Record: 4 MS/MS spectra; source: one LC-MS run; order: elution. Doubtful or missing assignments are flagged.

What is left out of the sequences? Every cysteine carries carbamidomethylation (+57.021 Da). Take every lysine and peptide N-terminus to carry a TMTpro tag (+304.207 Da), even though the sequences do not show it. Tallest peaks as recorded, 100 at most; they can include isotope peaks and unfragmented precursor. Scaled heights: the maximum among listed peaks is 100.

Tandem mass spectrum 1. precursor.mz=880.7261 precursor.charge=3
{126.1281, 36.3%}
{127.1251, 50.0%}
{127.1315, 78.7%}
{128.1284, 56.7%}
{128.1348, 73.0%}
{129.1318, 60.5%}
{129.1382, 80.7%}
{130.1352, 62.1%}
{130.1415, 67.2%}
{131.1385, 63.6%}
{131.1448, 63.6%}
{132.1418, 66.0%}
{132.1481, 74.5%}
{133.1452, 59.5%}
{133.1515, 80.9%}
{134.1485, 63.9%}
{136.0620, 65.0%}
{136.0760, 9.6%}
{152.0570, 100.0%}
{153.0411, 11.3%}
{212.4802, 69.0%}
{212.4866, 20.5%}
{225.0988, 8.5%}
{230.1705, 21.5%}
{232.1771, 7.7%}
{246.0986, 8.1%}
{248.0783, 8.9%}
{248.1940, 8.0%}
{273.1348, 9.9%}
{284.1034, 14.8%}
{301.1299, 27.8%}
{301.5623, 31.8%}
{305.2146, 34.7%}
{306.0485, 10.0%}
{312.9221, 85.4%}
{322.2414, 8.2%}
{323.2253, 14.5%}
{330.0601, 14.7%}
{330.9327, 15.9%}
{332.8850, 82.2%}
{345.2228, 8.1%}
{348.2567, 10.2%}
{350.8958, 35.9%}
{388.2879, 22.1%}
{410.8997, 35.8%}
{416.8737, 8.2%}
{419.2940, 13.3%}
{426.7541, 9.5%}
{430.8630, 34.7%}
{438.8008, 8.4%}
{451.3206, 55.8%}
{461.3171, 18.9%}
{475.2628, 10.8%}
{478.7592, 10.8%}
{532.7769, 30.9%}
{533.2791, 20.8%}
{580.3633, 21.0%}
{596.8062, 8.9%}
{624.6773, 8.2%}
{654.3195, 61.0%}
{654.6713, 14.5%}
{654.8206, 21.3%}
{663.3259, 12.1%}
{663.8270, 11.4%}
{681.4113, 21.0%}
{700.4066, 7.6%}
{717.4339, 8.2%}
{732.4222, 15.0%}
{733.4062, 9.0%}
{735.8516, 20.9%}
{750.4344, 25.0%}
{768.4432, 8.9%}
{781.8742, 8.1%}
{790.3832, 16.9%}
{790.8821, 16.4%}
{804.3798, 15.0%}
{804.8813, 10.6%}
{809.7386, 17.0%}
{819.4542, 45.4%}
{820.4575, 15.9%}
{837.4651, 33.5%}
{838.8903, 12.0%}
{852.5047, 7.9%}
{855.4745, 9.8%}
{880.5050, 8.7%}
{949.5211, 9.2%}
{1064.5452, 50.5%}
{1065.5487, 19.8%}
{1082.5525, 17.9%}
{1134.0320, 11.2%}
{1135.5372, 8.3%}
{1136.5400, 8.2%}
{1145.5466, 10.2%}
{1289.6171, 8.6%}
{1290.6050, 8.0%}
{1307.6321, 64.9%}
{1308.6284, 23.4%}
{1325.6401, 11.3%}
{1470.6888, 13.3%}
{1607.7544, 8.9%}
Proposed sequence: RQQYS(+79.97)DQDYHS(+79.97)STEK
Certainty: 75%
Other contenders: RQQYS(+79.97)DQDYHSS(+79.97)TEK (25%)
The site of the modification is ambiguous.
Fragment ions, assuming the first:
reporter: 133.15
reporter: 129.14
reporter: 127.13
reporter: 132.15
reporter: 128.13
reporter: 130.14
reporter: 132.14
b8-98: 1307.63
reporter: 134.15
reporter: 131.14
reporter: 131.14
reporter: 130.14
b8-98(2+): 654.32
reporter: 129.13
reporter: 133.15
reporter: 128.13
y1: 451.32
b6-98: 1064.55
reporter: 127.13
reporter: 126.13
intact tag: 305.21
y5-98: 837.47
b6-98(2+): 532.78
y4-18: 750.43
b8-98 isotope: 1308.63
b8-98(2+) isotope: 654.82
y2: 580.36
y3: 681.41
b9-98(2+): 735.85
b6-98(2+) isotope: 533.28
b6-98 isotope: 1065.55
b1: 461.32
b10-98(2+): 804.38
b9-98: 1470.69
b5-98(2+): 475.26
b10-98(2+) isotope: 804.88
immonium Y: 136.08
b5-98: 949.52
b7-98(2+): 596.81
y4: 768.44
b10-98: 1607.75
b3: 717.43
b3-17: 700.41

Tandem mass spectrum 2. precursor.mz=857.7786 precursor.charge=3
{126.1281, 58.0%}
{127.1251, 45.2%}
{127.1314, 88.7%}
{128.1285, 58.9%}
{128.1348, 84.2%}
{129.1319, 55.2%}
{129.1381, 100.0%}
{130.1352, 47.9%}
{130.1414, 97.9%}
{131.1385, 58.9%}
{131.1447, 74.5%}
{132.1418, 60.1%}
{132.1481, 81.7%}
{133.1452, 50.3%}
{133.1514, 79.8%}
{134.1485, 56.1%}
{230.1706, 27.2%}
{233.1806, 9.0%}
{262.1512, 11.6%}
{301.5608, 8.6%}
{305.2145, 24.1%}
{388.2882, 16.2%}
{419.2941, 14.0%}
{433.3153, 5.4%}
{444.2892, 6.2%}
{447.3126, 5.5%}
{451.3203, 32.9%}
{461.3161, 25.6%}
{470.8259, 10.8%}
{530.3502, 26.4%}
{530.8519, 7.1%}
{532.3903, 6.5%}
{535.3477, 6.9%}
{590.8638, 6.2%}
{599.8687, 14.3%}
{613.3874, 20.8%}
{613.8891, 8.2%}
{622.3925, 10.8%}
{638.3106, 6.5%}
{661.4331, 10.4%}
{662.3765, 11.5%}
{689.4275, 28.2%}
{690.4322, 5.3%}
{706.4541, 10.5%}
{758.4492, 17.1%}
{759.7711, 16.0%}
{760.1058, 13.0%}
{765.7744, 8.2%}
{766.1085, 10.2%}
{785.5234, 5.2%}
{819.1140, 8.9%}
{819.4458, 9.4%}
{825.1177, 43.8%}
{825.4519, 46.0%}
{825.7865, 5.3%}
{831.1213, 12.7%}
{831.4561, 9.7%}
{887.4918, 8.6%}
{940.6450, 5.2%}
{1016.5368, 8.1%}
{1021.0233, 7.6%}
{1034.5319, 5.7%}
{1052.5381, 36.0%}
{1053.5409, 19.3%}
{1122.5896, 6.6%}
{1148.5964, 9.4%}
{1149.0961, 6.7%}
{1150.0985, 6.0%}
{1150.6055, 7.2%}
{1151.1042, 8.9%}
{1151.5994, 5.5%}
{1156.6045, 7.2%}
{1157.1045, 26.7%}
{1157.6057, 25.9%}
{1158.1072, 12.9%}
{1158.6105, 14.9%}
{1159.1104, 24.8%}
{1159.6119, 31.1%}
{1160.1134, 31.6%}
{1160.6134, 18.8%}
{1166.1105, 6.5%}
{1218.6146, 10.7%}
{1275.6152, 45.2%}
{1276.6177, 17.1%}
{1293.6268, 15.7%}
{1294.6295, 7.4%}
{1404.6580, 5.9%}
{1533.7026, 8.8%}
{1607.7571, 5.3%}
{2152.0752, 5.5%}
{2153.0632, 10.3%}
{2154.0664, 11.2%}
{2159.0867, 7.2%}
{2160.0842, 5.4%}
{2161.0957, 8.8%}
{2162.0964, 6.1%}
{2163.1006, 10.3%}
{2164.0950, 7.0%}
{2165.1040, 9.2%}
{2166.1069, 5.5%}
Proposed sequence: RVESEES(+79.97)GDEEGKK
Certainty: 85%
Other contenders: RVES(+79.97)EESGDEEGKK (15%)
The site of the modification is ambiguous.
Fragment ions, assuming the first:
reporter: 129.14
reporter: 130.14
reporter: 127.13
reporter: 128.13
reporter: 132.15
reporter: 133.15
reporter: 131.14
reporter: 132.14
reporter: 131.14
reporter: 128.13
reporter: 126.13
reporter: 134.15
reporter: 129.13
reporter: 133.15
reporter: 130.14
precursor-98(3+) isotope: 825.45
reporter: 127.13
b9-98: 1275.62
precursor-98(3+): 825.12
y1: 451.32
b3: 689.43
b1: 461.32
intact tag: 305.21
b4-18: 758.45
b9-98 isotope: 1276.62
y5(2+): 599.87
y3(2+): 470.83
a3: 661.43
b11-98: 1533.70
b5-18: 887.49
b6-18: 1016.54
y4(2+): 535.35
b9-98(2+): 638.31
a2: 532.39
y5-18(2+): 590.86
b10-98: 1404.66
b3 isotope: 690.43
precursor-98(3+) 2nd isotope: 825.79
y3: 940.65

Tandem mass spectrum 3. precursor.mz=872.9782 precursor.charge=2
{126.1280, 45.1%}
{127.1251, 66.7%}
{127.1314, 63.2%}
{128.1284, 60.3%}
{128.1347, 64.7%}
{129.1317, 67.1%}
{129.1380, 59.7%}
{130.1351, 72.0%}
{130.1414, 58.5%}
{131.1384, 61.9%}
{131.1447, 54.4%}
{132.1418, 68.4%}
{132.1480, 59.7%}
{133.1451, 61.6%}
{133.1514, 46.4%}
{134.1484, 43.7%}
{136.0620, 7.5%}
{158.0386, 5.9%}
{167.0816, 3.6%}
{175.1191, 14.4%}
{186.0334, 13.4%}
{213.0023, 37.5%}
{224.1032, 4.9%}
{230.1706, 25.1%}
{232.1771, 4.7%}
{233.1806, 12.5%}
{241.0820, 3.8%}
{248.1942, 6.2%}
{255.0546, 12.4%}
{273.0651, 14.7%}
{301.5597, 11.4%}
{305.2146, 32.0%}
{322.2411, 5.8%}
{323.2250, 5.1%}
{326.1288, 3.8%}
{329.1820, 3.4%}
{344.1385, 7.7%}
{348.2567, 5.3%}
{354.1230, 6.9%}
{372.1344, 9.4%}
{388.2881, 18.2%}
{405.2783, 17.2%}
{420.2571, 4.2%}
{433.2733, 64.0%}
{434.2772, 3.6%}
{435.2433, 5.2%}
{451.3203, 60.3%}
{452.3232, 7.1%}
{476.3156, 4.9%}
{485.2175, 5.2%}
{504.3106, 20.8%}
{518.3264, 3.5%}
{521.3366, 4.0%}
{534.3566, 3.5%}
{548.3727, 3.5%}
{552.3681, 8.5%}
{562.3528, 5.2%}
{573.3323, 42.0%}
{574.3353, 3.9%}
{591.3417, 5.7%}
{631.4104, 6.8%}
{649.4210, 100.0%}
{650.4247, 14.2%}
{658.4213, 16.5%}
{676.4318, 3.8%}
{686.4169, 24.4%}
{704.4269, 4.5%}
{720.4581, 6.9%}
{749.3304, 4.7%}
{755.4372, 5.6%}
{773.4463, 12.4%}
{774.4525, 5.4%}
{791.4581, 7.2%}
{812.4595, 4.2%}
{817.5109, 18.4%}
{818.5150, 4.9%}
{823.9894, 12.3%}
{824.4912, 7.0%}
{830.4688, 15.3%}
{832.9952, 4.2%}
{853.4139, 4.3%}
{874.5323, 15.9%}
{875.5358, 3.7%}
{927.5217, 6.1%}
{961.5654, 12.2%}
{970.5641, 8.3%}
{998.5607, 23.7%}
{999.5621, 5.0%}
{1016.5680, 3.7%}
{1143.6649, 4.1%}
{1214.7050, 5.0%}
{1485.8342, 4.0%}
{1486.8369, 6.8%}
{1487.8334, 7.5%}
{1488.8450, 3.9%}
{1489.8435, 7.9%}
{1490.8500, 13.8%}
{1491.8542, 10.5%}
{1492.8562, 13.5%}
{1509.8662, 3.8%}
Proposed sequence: QAS(+79.97)ISGPAPTK
Certainty: 75%
Other contenders: QASIS(+79.97)GPAPTK (20%)
The site of the modification is ambiguous.
Fragment ions, assuming the first:
y3: 649.42
reporter: 130.14
reporter: 132.14
reporter: 129.13
reporter: 127.13
reporter: 128.13
b1: 433.27
reporter: 127.13
reporter: 131.14
reporter: 133.15
reporter: 128.13
y1: 451.32
reporter: 129.14
reporter: 132.15
reporter: 130.14
reporter: 131.14
reporter: 133.15
reporter: 126.13
reporter: 134.15
b3-98: 573.33
intact tag: 305.21
b4-98: 686.42
b8-98: 998.56
b2: 504.31
y5: 817.51
a1: 405.28
b6-98: 830.47
y3 isotope: 650.42
b5-98: 773.45
precursor-98(2+): 823.99
y7: 961.57
y2: 552.37
y1 isotope: 452.32
precursor-98(2+) isotope: 824.49
y4: 720.46
y3-18: 631.41
b7-98: 927.52
b5-98 isotope: 774.45
y10-98: 1214.71
b8-98 isotope: 999.56
y5 isotope: 818.52
a2: 476.32
b5-18: 853.41
y9-98: 1143.66
b3-98 isotope: 574.34
b1 isotope: 434.28
y2-18: 534.36

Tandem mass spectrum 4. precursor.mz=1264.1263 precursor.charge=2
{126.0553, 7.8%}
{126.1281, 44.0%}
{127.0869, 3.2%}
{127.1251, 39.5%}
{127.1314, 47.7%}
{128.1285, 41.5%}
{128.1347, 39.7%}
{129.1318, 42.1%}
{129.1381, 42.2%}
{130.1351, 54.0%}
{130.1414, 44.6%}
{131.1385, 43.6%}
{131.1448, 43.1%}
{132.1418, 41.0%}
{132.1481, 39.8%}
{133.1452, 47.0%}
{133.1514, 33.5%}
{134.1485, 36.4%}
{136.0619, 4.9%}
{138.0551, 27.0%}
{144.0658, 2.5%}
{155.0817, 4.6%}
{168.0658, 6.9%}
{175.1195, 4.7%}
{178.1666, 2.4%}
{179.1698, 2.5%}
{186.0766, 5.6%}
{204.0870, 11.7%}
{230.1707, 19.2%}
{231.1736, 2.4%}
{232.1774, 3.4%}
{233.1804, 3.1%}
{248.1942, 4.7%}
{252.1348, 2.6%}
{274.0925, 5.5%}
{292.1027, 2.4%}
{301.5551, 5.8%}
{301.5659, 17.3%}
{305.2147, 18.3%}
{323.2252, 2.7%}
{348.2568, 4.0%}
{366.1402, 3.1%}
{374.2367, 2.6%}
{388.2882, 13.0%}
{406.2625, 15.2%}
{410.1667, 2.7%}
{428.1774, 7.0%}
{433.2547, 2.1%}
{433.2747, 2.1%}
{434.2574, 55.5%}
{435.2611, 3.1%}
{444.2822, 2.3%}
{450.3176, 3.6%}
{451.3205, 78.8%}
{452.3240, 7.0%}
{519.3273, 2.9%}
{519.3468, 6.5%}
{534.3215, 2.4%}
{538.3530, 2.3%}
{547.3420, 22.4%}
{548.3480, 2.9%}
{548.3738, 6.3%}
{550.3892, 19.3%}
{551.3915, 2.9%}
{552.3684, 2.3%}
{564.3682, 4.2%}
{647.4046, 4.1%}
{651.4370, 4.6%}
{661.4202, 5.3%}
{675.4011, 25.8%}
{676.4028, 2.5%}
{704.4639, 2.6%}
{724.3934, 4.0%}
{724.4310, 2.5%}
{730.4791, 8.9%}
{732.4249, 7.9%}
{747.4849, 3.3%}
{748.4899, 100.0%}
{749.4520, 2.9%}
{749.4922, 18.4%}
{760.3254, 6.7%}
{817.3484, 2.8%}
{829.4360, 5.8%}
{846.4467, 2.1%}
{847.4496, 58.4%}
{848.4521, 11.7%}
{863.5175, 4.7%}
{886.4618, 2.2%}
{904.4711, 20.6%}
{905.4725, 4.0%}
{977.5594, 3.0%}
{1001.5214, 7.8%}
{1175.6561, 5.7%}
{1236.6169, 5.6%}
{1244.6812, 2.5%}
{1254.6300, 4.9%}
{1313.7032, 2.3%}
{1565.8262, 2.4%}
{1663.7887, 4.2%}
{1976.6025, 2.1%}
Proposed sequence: ELQGDGPPSS(+79.97)PTNDPTVK
Certainty: 80%
Other contenders: ELQGDGPPS(+79.97)SPTNDPTVK (10%)
The site of the modification is ambiguous.
Fragment ions, assuming the first:
y4: 748.49
y1: 451.32
b5: 847.45
b1: 434.26
reporter: 130.14
reporter: 127.13
reporter: 133.15
reporter: 130.14
reporter: 126.13
reporter: 131.14
reporter: 131.14
reporter: 129.14
reporter: 129.13
reporter: 128.13
reporter: 132.14
reporter: 132.15
reporter: 128.13
reporter: 127.13
reporter: 134.15
reporter: 133.15
b3: 675.40
b2: 547.34
b6: 904.47
y2: 550.39
y4 isotope: 749.49
intact tag: 305.21
a1: 406.26
b5 isotope: 848.45
y4-18: 730.48
b4: 732.42
b7: 1001.52
y1 isotope: 452.32
internal PTND: 428.18
a2: 519.35
b5-18: 829.44
y8: 1175.66
b10-98: 1254.63
y5: 863.52
y3: 651.44
internal GP: 155.08
y13-17: 1663.79
a3: 647.40
b6 isotope: 905.47
internal GP-28: 127.09
b1 isotope: 435.26
y6: 977.56
y2 isotope: 551.39
b2 isotope: 548.35
internal GPP: 252.13
b3 isotope: 676.40
y9-98: 1244.68
b6-18: 886.46

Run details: The material is from Mus musculus. Brains lysed, digested, labeled with 16 TMT tags and pooled; basic pH RP fractionation, 95% phosphopeptide enrichment and 5% whole proteome; nano-LC 2.5 h (proteome) or 4 h (phospho) gradient on Q Exactive HF. The sample: material: brain. The proteins had been digested by trypsin. Which instrument and fragmentation? Q Exactive HF and HCD.